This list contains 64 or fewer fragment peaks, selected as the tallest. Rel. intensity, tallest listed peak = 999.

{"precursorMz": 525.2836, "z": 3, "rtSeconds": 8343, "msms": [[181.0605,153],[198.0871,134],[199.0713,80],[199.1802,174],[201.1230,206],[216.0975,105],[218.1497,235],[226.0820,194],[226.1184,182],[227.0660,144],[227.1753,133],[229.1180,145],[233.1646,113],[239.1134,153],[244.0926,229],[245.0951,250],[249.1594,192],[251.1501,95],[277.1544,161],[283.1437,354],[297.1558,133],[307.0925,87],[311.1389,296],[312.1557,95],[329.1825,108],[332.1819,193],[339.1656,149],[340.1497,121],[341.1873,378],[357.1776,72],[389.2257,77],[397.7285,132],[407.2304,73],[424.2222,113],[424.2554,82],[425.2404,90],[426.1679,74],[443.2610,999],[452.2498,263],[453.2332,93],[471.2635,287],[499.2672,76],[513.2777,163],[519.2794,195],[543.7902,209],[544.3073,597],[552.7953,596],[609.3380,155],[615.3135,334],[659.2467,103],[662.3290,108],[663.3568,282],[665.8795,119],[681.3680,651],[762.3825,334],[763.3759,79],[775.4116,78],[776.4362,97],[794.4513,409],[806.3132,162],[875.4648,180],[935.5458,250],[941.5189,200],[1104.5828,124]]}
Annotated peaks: int(LL-CO) (199.18); y2-NH3 (201.12); a2 (216.10); y2 (218.15); b2-H2O (226.08); int(PQ) (226.12); b2-NH3 (227.07); int(LL) (227.18); int(DL) (229.12); int(HT) (239.11); b2 (244.09); int(LY-CO) (249.16); int(LH) (251.15); int(LY) (277.15); int(YF-CO) (283.14); int(PQA) (297.16); int(YF) (311.14); a3 (329.18); y6-H2O²⁺ (332.18); b3-H2O (339.17); b3-NH3 (340.15); y6²⁺ (341.19); b3 (357.18); y7²⁺ (397.73); int(LYF) (424.22); y4 (443.26); b4-H2O (452.25); b4-NH3 (453.23); y8²⁺ (471.26); int(FLHT) (499.27); precursor-H2O³⁺ (519.28); y9-H2O²⁺ (543.79); y5 (544.31); y9²⁺ (552.80); y10²⁺ (609.34); b5-H2O (615.31); y6-H2O (663.36); y11²⁺ (665.88); y6 (681.37); b6-H2O (762.38); y7-H2O (776.44); y7 (794.45); b7-H2O (875.46); y8 (941.52); y9 (1104.58)
Peptide: QDLLYFLHTPQAK, probability 0.99
Elemental formula: C74H112N18O20
Monoisotopic mass: 1572.8300 Da
Intensity explained: 82%
Backbone bonds with an ion: 9 of 12
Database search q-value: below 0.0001
Precursor neutral mass: 1572.829 Da
Residues whose order the peaks leave open: Q1-D2, P10-Q11, A12-K13

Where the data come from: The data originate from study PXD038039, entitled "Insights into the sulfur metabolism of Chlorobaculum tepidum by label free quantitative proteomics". The origin of the sample is Chlorobaculum tepidum TLS. The sample: material: whole cell lysate; time: 20 hours post incubation. Digest: trypsin. MS/MS fragmentation: HCD.